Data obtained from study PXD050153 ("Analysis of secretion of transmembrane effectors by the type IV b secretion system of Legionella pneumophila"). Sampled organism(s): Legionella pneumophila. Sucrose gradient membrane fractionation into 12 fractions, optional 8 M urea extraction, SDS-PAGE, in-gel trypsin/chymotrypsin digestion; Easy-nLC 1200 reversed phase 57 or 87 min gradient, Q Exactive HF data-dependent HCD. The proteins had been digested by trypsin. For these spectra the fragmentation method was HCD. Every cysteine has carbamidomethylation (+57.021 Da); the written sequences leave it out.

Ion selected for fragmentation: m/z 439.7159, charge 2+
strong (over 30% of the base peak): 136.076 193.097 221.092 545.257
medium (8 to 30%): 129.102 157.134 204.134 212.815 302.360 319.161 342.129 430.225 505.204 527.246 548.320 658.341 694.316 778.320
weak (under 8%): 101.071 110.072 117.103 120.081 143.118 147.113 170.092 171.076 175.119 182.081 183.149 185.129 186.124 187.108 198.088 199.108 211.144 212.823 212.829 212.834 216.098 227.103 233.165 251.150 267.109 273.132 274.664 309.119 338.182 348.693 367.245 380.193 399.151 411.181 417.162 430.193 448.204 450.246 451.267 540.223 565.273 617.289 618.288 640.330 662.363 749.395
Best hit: GYLPEDGK (prob. 99%)
Chemical formula: C39H59N9O14
Calculated mass: 877.4181 Da
Error: -1.0 ppm
Matched intensity: 61%
Backbone bonds with an ion: 6 of 7
Neutral mass: 877.417 Da
Peptide ends: one end was not made by the enzyme
Order not fixed by the main ion series: G1-Y2
Peak identities: 129.102 [y1-H2O], 136.076 [Y immonium], 147.113 [y1], 183.149 [internal LP-CO], 186.124 [y2-H2O], 187.108 [y2-NH3], 193.097 [a2], 199.108 [internal PE-CO], 204.134 [y2], 211.144 [internal LP], 221.092 [b2], 227.103 [internal PE], 273.132 [y5++], 319.161 [y3], 342.129 [internal PED], 399.151 [internal PEDG], 430.193 [y4-H2O], 448.204 [y4], 527.246 [y5-H2O], 545.257 [y5], 640.330 [y6-H2O], 658.341 [y6]